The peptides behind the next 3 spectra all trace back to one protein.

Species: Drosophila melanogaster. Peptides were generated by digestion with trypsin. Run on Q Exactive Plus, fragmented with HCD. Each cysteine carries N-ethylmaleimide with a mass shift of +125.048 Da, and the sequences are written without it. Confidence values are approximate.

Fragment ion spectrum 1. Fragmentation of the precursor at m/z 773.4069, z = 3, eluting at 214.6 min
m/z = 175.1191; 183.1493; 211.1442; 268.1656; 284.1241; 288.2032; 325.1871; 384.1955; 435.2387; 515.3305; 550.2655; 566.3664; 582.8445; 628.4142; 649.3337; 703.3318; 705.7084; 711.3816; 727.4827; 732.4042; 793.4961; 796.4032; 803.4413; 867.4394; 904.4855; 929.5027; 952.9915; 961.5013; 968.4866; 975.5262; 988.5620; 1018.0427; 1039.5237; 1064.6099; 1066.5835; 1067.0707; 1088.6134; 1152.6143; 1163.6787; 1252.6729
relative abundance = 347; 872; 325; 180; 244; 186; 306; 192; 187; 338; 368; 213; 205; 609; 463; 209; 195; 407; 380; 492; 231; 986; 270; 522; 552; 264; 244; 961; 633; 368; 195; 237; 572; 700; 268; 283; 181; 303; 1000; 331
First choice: ADPINSAFHLTYNM[+15.9949]VLNLLR (0.99)
Identified fragments: 175.1191: y1 | 288.2032: y2 | 515.3305: y4 | 628.4142: y5 | 727.4827: y6 | 988.5620: y8 | 1252.6729: y10 | 904.4855: y15(2+) | 961.5013: y16(2+) | 1018.0427: y17(2+) | 711.3816: y18(3+) | 284.1241: b3 | 929.5027: y16-CH4SO(2+) | 952.9915: y16-NH3(2+) | 325.1871: internal PIN
Likely also present: KPNLILNVDGVIATAFVDM[+15.9949]LR (3+), giving 435.2387: y3 | 550.2655: y4 | 566.3664: b5 | 649.3337: y5 | 793.4961: b7 | 796.4032: y6 | 867.4394: y7 | 968.4866: y8 | 1039.5237: y9 | 1064.6099: b10 | 1152.6143: y10 | 1163.6787: b11

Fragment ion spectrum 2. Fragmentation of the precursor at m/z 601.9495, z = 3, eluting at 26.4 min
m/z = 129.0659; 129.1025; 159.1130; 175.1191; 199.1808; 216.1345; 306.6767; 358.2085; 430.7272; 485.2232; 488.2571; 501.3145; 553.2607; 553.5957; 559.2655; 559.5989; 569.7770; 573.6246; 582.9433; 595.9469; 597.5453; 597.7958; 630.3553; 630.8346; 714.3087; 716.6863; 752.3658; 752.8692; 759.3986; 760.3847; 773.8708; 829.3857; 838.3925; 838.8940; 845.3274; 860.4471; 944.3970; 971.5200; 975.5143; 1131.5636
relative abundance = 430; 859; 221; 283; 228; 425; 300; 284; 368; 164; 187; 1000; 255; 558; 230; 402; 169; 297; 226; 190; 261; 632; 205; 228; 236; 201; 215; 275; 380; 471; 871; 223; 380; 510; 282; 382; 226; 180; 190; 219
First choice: GAEGDDKGDVTEEPTKR (0.99)
Identified fragments: 175.1191: y1 | 501.3145: y4 | 630.3553: y5 | 759.3986: y6 | 860.4471: y7 | 430.7272: y7(2+) | 1131.5636: y10 | 773.8708: y14(2+) | 838.3925: y15(2+) | 559.2655: y15(3+) | 582.9433: y16(3+) | 129.0659: b2 | 845.3274: b9 | 944.3970: b10 | 306.6767: y5-H2O(2+) | 829.3857: y15-H2O(2+) | 595.9469: precursor-H2O(3+) | 559.5989: y15(3+)+i | 838.8940: y15(2+)+i

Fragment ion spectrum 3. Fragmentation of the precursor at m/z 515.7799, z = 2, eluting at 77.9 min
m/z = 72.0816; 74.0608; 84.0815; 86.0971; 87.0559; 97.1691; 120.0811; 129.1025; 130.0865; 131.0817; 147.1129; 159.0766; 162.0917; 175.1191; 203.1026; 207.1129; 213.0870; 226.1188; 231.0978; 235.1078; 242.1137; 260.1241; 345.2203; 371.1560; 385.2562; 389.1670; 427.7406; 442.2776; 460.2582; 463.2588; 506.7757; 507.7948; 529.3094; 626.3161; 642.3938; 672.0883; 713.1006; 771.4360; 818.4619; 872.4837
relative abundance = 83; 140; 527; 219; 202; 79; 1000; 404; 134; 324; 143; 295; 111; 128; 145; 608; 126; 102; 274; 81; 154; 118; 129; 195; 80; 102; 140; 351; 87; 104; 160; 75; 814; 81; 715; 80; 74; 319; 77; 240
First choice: SATELSGPLR (0.99)
Identified fragments: 175.1191: y1 | 385.2562: y3 | 442.2776: y4 | 529.3094: y5 | 642.3938: y6 | 771.4360: y7 | 872.4837: y8 | 159.0766: b2 | 260.1241: b3 | 389.1670: b4 | 427.7406: y8-H2O(2+) | 463.2588: y9-H2O(2+) | 242.1137: b3-H2O | 371.1560: b4-H2O | 131.0817: a2 | 506.7757: precursor-H2O(2+) | 203.1026: internal TE-CO | 213.0870: internal TE-H2O | 231.0978: internal TE | 74.0608: T immonium | 86.0971: L/I immonium

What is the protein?
RNA helicase (Mtr4, Q9Y134).

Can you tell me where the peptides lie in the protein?
GAEGDDKGDVTEEPTKR (56-72), ADPINSAFHLTYNMVLNLLR (572-591), SATELSGPLR (937-946).

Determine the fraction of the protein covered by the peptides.
They account for 47 of the protein's 1055 residues (4%).